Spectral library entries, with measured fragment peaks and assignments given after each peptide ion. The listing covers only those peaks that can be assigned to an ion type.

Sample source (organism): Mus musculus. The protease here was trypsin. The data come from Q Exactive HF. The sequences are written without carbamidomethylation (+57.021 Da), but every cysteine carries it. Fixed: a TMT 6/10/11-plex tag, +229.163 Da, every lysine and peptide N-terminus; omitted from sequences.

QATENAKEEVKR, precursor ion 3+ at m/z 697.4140
	112.088;42 [Imm-R-NH3]
	175.119;384 [y1]
	230.170;999 [intact tag]
	330.234;210 [a1]
	358.229;392 [b1]
	380.748;38 [y4^2+]
	401.272;38 [a2]
	429.268;139 [b2]
	530.315;50 [b3]
	601.354;40 [b7^2+]
	631.363;39 [a4]
	631.446;107 [y3]
	659.355;90 [b4]
	691.740;202 [precursor-NH3^3+]
	716.441;42 [y8^2+]
	730.395;123 [b9^2+]
	760.492;123 [y4]
	773.400;109 [b5]
	831.485;43 [y10^2+]
	858.484;52 [y11-NH3^2+]
	867.001;150 [y11^2+]
	872.511;35 [y5-NH3]
ID confidence: 0.99